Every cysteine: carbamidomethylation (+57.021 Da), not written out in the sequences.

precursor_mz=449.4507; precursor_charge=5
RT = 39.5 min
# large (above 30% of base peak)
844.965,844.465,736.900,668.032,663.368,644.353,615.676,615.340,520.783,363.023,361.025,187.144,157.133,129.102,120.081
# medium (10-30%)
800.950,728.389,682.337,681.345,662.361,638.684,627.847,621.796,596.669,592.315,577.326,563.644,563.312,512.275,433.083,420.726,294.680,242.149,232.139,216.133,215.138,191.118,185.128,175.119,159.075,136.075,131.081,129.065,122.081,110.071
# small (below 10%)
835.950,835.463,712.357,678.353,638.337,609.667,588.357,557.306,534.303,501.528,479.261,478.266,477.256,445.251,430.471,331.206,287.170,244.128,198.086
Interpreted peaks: 644.353 = y17^3, 736.900 = y12^2, 615.676 = y16^3 M+1, 120.081 = F immonium, 520.783 = y8^2, 844.965 = y14^2 M+1, 615.340 = y16^3, 663.368 = y11^2, 187.144 = int TL-28, 157.133 = int AI-28, 668.032 = y18^3, 844.465 = y14^2, 627.847 = y10^2, 216.133 = int SK, 577.326 = y9^2, 175.119 = y1, 563.644 = y14^3 M+1, 563.312 = y14^3, 159.075 = int AS, 131.081 = int AS-28, 129.065 = b2, 728.389 = y12-17^2, 800.950 = y13^2, 294.680 = y4^2, 512.275 = y8-17^2, 185.128 = int AI, 110.071 = H immonium, 242.149 = b3, 420.726 = y6^2, 215.138 = int TL, 244.128 = int SGV, 835.463 = y14-18^2, 534.303 = y13^3, 835.950 = y14-17^2, 588.357 = y4
Interpretation: GAIASGVSKFATLSLHDRKER
Confidence: 99%
Error: -0.5 ppm; Bonds covered: 14 of 20; Protein's organism: Homo sapiens; Precursor neutral mass: 2242.217 Da; Order not shown by the fragments: G1-A2, G6-V7, S14-L15, H16-D17, R18-E20

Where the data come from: The analysed material came from Homo sapiens. Fragmentation type: HCD.